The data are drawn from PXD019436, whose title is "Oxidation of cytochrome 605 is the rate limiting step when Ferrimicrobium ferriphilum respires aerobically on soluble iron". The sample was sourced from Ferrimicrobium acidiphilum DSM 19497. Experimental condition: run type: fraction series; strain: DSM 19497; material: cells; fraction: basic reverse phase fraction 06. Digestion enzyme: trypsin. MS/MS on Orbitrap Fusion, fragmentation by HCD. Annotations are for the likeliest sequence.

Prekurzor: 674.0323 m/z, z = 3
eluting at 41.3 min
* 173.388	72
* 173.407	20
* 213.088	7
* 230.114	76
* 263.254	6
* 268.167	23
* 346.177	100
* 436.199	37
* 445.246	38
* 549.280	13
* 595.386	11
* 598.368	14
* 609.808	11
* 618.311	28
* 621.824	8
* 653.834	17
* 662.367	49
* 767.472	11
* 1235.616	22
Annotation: y6 = 662.367 | y4 = 436.199 | y11++ = 618.311 | b3-H2O = 268.167 | y11 = 1235.616 | y12++ = 653.834 | y6-CH4SO = 598.368 | y5 = 549.280 | b8-H2O = 767.472 | b6-H2O = 595.386
Peptide call: ATLLTLTAPEM(+15.99)TVLLGGM(+15.99)R - 90%
Elemental formula: C87H154N22O28S2; Theoretical neutral mass: 2019.0744 Da; Precursor mass error: +0.3 ppm; Matched intensity: 40%; Bonds covered: 5 of 18; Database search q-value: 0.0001; From protein: Catalase-peroxidase (katG, A0A0D8FQQ1); Species: Ferrimicrobium acidiphilum